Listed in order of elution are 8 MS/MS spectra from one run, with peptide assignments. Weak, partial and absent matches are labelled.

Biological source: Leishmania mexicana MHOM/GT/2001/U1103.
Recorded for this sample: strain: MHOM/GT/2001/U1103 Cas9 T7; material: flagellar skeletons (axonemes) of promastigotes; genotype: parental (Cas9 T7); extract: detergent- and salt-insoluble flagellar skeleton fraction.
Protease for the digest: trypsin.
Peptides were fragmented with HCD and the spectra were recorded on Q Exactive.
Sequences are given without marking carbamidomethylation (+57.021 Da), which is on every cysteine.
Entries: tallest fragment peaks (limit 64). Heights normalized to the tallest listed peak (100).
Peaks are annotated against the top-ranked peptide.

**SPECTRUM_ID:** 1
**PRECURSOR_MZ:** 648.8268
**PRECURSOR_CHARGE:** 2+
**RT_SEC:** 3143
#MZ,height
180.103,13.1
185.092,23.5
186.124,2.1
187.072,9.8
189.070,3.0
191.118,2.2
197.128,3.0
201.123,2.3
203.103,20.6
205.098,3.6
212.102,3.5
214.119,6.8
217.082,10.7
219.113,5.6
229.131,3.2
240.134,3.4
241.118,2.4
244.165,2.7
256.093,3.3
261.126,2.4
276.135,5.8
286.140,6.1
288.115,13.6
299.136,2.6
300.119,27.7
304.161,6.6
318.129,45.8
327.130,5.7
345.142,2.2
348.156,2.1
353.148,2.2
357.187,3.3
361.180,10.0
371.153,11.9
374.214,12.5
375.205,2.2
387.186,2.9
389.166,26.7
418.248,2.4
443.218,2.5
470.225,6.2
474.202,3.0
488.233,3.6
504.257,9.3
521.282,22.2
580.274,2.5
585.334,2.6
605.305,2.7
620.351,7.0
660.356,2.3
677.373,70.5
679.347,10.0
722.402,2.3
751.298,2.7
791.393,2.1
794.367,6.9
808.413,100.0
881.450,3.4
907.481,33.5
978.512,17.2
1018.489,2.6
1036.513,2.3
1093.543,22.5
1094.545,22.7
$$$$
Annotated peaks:
m/z 185.092: b2-H2O
m/z 187.072: internal DA
m/z 189.070: internal MG
m/z 203.103: b2
m/z 205.098: internal FG
m/z 217.082: internal TD
m/z 229.131: y2-NH3
m/z 276.135: internal FGA
m/z 286.140: internal DAV
m/z 300.119: b3-H2O
m/z 318.129: b3
m/z 357.187: y4-NH3
m/z 371.153: b4-H2O
m/z 374.214: y4
m/z 375.205: internal VFGA
m/z 387.186: internal TDAV
m/z 389.166: b4
m/z 470.225: b5-H2O
m/z 488.233: b5
m/z 504.257: y5-NH3
m/z 521.282: y5
m/z 620.351: y6
m/z 677.373: y7
m/z 791.393: y8-NH3
m/z 808.413: y8
m/z 907.481: y9
m/z 978.512: y10
m/z 1093.543: y11
m/z 1094.545: y11 isotope
Shortlist:
* TTDAVMGVFGAAR as its M+1 isotope - 99%

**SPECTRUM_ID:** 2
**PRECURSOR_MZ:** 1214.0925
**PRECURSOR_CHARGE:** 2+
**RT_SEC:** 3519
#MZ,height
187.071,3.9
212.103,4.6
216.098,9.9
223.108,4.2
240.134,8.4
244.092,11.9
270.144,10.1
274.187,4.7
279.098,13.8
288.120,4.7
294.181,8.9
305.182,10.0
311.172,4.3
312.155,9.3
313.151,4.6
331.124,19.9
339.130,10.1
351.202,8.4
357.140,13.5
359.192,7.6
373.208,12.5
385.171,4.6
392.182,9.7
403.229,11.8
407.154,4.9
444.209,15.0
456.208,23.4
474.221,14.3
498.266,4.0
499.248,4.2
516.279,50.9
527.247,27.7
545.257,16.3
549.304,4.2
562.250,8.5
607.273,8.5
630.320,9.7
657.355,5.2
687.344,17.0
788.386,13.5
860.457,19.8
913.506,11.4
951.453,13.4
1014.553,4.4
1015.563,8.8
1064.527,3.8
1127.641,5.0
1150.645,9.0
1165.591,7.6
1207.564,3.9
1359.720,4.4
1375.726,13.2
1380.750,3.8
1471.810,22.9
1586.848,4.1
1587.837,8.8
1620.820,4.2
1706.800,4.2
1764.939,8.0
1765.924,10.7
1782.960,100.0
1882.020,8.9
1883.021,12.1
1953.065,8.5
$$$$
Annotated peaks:
m/z 305.182: y3
m/z 311.172: b3-H2O
m/z 312.155: b3-NH3
m/z 313.151: internal PNT
m/z 331.124: internal SQD
m/z 392.182: internal DYL
m/z 407.154: internal QDY
m/z 444.209: b4
m/z 498.266: y5-H2O
m/z 499.248: y5-NH3
m/z 516.279: y5
m/z 607.273: b5
m/z 630.320: y6
m/z 687.344: y7
m/z 788.386: y8
m/z 951.453: y9
m/z 1064.527: y10
m/z 1165.591: y11
m/z 1375.726: y13
Shortlist:
* LSQDYLSDEPITLYTGNPNTGK as its M+1 isotope - 99%

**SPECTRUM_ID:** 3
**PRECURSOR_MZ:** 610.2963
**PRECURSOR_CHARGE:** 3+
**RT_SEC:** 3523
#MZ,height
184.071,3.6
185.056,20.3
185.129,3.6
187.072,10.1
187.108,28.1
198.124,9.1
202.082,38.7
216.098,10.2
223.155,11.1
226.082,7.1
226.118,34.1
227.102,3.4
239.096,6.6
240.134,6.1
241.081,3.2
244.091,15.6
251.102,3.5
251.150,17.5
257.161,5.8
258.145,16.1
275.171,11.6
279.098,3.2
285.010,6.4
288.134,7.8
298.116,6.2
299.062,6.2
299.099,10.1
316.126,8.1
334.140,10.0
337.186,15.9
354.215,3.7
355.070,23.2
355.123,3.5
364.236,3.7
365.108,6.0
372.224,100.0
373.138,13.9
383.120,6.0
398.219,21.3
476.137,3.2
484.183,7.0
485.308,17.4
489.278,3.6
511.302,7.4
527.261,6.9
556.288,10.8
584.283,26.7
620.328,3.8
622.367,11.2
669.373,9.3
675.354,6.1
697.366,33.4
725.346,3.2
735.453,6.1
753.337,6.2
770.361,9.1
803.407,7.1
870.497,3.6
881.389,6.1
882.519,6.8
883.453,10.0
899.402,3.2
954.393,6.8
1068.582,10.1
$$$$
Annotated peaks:
m/z 184.071: b2-H2O
m/z 185.056: b2-NH3
m/z 202.082: b2
m/z 257.161: y2-H2O
m/z 258.145: y2-NH3
m/z 275.171: y2
m/z 288.134: a3
m/z 298.116: b3-H2O
m/z 299.099: b3-NH3
m/z 316.126: b3
m/z 334.140: internal GEF
m/z 354.215: y3-H2O
m/z 355.123: internal NEE-H2O
m/z 364.236: internal LHI
m/z 372.224: y3
m/z 373.138: internal NEE
m/z 398.219: internal FLH
m/z 485.308: y4
m/z 511.302: internal FLHI
m/z 527.261: internal EFLH
m/z 622.367: y5
m/z 735.453: y6
m/z 882.519: y7
m/z 1068.582: y9
Shortlist:
* SNNEEWGEFLHIPQK as its M+1 isotope - 99%

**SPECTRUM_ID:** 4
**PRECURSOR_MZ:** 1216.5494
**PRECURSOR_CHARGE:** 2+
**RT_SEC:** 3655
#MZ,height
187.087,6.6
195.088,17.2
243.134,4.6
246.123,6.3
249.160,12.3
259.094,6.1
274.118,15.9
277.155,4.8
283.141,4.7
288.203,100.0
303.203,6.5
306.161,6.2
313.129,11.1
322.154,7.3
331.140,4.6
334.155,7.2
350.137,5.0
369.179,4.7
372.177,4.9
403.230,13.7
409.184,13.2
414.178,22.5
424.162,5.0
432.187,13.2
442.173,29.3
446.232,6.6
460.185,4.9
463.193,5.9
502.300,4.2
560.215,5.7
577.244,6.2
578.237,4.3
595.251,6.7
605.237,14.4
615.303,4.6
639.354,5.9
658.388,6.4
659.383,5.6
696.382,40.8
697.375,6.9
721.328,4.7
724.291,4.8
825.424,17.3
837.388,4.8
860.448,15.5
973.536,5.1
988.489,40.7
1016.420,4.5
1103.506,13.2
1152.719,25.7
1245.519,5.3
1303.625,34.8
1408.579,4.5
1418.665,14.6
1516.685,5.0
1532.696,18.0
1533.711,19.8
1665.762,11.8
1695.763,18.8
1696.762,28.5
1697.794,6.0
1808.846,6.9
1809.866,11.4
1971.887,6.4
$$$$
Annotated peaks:
m/z 195.088: internal GH
m/z 246.123: internal SW-CO
m/z 249.160: internal YL-CO
m/z 274.118: internal SW
m/z 277.155: internal YL
m/z 288.203: y2
m/z 313.129: internal GSW-H2O
m/z 331.140: internal GSW
m/z 350.137: internal YEG
m/z 403.230: y3
m/z 409.184: internal GHVD
m/z 432.187: a4
m/z 442.173: b4-H2O
m/z 460.185: b4
m/z 502.300: y4
m/z 605.237: b5-H2O
m/z 639.354: y5
m/z 696.382: y6
m/z 825.424: y7
m/z 988.489: y8
m/z 1103.506: y9
m/z 1303.625: y11
m/z 1418.665: y12
m/z 1532.696: y13
m/z 1533.711: y13 isotope
m/z 1695.763: y14
m/z 1696.762: y14 isotope
m/z 1808.846: y15
m/z 1971.887: y16
Shortlist:
* EGSWYLYNDSLDYEGHVDLR as its M+1 isotope - 99%

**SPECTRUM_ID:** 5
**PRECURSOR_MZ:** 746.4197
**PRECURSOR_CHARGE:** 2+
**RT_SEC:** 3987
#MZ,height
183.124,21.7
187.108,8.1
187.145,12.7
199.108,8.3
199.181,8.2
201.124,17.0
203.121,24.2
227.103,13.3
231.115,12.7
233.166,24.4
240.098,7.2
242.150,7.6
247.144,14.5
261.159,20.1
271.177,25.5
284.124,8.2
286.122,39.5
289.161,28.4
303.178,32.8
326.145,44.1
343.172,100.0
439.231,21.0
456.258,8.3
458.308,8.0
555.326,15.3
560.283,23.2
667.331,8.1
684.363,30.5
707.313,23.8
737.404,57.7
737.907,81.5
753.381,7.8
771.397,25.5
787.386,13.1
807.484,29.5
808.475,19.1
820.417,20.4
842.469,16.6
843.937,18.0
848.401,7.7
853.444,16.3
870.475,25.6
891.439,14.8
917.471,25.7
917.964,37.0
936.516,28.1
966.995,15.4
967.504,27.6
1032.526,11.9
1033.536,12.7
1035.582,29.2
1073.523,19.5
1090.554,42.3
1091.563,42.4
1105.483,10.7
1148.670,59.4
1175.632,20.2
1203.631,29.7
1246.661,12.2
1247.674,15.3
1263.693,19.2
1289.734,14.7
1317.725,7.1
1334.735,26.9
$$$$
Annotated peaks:
m/z 187.108: internal SV
m/z 271.177: y2-NH3
m/z 326.145: b3-NH3
m/z 343.172: b3
m/z 439.231: b4-NH3
m/z 456.258: b4
m/z 458.308: y4
m/z 555.326: b5
m/z 667.331: b6-NH3
m/z 684.363: b6
m/z 737.404: precursor-NH3^2+
m/z 737.907: precursor-NH3^2+ isotope
m/z 753.381: b7-H2O
m/z 771.397: b7
m/z 807.484: y7
m/z 842.469: a8
m/z 853.444: b8-NH3
m/z 870.475: b8
m/z 936.516: y8
m/z 1033.536: b9
m/z 1035.582: y9
m/z 1073.523: b10-NH3
m/z 1090.554: b10
m/z 1091.563: b10 isotope
m/z 1148.670: y10
m/z 1203.631: b11
m/z 1246.661: y11-NH3
m/z 1247.674: y11-NH3 isotope
m/z 1263.693: y11
m/z 1317.725: y12-NH3
m/z 1334.735: y12
Shortlist:
* RADLVESVYGLLR as its M+1 isotope - 99%

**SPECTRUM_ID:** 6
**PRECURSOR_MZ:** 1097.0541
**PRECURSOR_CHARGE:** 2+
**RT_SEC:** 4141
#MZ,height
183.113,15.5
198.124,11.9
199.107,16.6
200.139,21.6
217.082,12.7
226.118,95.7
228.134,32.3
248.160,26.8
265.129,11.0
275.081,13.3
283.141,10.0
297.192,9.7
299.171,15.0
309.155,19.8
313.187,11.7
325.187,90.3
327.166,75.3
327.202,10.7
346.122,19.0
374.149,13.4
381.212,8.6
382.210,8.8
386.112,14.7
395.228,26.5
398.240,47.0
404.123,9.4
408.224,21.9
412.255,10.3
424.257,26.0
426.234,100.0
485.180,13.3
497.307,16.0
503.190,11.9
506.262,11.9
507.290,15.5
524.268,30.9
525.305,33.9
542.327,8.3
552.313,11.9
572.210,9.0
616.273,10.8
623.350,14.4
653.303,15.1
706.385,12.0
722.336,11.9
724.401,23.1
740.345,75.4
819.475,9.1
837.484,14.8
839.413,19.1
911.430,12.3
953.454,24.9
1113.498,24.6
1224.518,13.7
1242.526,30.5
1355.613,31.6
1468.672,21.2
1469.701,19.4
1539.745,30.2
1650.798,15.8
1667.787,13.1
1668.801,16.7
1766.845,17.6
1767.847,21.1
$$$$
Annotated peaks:
m/z 198.124: internal PQ-CO
m/z 199.107: b2
m/z 200.139: internal QV-CO
m/z 217.082: internal SE
m/z 226.118: internal PQ
m/z 228.134: internal QV
m/z 248.160: y2
m/z 275.081: internal CN
m/z 299.171: a3
m/z 309.155: b3-H2O
m/z 313.187: internal QAL
m/z 325.187: internal PQV
m/z 327.166: b3
m/z 327.202: internal QVV
m/z 346.122: internal SEE
m/z 374.149: internal CNV
m/z 386.112: internal ECN-H2O
m/z 395.228: y3
m/z 398.240: a4
m/z 404.123: internal ECN
m/z 408.224: b4-H2O
m/z 412.255: internal VQAL
m/z 424.257: internal PQVV
m/z 426.234: b4
m/z 497.307: a5
m/z 503.190: internal ECNV
m/z 506.262: y4-H2O
m/z 507.290: b5-H2O
m/z 524.268: y4
m/z 525.305: b5
m/z 552.313: internal PQVVQ
m/z 623.350: internal PQVVQA
m/z 653.303: y5
m/z 706.385: b7-H2O
m/z 722.336: y6-H2O
m/z 724.401: b7
m/z 740.345: y6
m/z 819.475: b8-H2O
m/z 837.484: b8
m/z 839.413: y7
m/z 953.454: y8
m/z 1113.498: y9
m/z 1224.518: y10-H2O
m/z 1242.526: y10
m/z 1355.613: y11
m/z 1539.745: y13
m/z 1650.798: b15-H2O
m/z 1667.787: y14
m/z 1668.801: b15
m/z 1766.845: y15
m/z 1767.847: y15 isotope
Shortlist:
* TPQVVQALIECNVSEEFTK as its M+1 isotope - 99%

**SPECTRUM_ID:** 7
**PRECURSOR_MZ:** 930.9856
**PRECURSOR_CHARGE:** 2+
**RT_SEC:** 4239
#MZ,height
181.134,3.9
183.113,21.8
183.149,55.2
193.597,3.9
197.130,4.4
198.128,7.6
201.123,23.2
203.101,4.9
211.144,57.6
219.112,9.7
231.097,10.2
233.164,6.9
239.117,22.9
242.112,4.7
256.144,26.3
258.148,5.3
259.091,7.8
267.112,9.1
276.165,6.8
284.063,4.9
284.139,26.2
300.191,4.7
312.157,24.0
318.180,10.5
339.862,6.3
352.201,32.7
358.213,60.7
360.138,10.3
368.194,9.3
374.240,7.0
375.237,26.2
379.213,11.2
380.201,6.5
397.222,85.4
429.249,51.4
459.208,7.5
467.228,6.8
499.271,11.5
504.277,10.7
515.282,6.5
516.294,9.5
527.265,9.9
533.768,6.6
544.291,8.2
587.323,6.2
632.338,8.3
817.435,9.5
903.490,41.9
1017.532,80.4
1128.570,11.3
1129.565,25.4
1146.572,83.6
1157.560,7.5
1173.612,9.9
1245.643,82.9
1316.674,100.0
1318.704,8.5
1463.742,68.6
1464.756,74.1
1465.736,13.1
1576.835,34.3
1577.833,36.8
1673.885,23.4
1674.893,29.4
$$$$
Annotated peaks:
m/z 183.113: internal VT-H2O
m/z 183.149: internal PL-CO
m/z 201.123: internal VT
m/z 211.144: internal PL
m/z 219.112: internal FA
m/z 256.144: a2
m/z 276.165: y2
m/z 284.139: b2
m/z 318.180: internal FAV
m/z 358.213: y3-NH3
m/z 375.237: y3
m/z 379.213: b3-H2O
m/z 397.222: b3
m/z 429.249: internal PLFA
m/z 504.277: y4
m/z 516.294: a4
m/z 544.291: b4
m/z 632.338: y5
m/z 903.490: y8
m/z 1017.532: y9
m/z 1128.570: y10-H2O
m/z 1129.565: y10-H2O isotope
m/z 1146.572: y10
m/z 1245.643: y11
m/z 1316.674: y12
m/z 1463.742: y13
m/z 1464.756: y13 isotope
m/z 1576.835: y14
m/z 1577.833: y14 isotope
m/z 1673.885: y15
m/z 1674.893: y15 isotope
Shortlist:
* WPLFAVENGTLQEVTR as its M+1 isotope - 99%

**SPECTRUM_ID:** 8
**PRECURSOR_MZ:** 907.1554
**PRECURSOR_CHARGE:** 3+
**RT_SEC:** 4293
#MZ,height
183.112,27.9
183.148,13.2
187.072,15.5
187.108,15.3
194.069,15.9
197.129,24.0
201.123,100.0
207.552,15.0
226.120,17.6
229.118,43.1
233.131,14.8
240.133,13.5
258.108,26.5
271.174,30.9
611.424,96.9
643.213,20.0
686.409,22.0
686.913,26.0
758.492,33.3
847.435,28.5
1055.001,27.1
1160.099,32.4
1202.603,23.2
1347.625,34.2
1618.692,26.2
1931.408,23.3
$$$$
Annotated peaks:
m/z 201.123: a2
m/z 229.118: b2
m/z 271.174: y2-NH3
m/z 611.424: y5
m/z 686.409: y11^2+
m/z 686.913: y11^2+ isotope
m/z 758.492: y6
m/z 847.435: b7
Shortlist:
* EVLGRYELEEEERNTLFPLILR as its M+1 isotope - 60%
* anything else - 40%